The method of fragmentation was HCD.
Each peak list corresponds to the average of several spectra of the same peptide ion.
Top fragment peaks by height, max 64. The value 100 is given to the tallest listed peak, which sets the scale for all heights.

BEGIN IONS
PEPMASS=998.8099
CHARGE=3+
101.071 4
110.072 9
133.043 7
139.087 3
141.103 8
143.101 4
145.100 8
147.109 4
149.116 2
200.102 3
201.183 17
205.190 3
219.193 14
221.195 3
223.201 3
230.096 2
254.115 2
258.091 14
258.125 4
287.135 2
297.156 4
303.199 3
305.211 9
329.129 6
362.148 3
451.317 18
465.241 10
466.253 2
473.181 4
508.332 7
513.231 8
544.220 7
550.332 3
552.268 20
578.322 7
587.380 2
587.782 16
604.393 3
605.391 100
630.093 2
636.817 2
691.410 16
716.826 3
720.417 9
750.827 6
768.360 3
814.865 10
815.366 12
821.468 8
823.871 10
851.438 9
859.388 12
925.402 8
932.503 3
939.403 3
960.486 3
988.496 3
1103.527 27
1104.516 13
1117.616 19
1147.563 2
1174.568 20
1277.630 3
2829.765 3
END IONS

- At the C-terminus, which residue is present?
  Lysine [K].

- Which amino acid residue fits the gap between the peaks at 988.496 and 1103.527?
  The gap comes to 115.031. The residue that fits is aspartate (D), residue mass 115.027.

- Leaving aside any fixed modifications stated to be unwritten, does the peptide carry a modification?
  Yes. Modification list: an iTRAQ 8-plex tag on the N-terminus, carbamidomethylation on C1, carbamidomethylation on C4, carbamidomethylation on C9, carbamidomethylation on C13 and an iTRAQ 8-plex tag on K21.

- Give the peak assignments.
  y1 +K(+304.21): 451.317
y2 +G: 508.332
y3 +P: 605.391
y3^2: 303.199
y4 +D: 720.417
y5 +T: 821.468
y8 +PAQ: 1117.616
y9 +C(+57.02): 1277.630
b1 +(+304.21)-C(+57.02): 465.241
b2 +L: 578.322
b3 +L: 691.410
b4 +C(+57.02): 851.438
b5 +H: 988.496
b6 +D: 1103.527
b6^2: 552.268
b7 +A: 1174.568
b7^2: 587.782
b11^2: 823.871
b12^2 +A: 859.388
b13^2 +C(+57.02): 939.403
y3-H2O: 587.380
y6-NH3: 932.503
b10-H2O^2: 750.827
b11-H2O^2: 814.865
b11-NH3^2: 815.366
a2: 550.332
int(QA): 200.102
int(PC(+57.02)-CO): 230.096
int(PC(+57.02)): 258.091
int(SQA): 287.135
int(PAQ): 297.156
int(APC(+57.02)): 329.129
int(PC(+57.02)SQ): 473.181
int(PAQTD): 513.231
int(PC(+57.02)SQA): 544.220
imm Q: 101.071
imm H: 110.072
imm C(cam): 133.043
tag ion: 305.211
b1 isotope: 466.253
b6 isotope: 1104.516

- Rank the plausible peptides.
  {"(+304.21)-C(+57.02)LLC(+57.02)HDAPC(+57.02)SQAC(+57.02)PAQTDPGK(+304.21)": 0.99}

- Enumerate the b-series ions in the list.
  b1, b2, b3, b4, b5, b6, b7, b11, b12 and b13.

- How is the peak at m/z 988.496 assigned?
  That's b5 at m/z 988.496, in other words the first 5 residues (CLLCH), charge 1+.

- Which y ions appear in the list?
  y1, y2, y3, y4, y5, y8 and y9.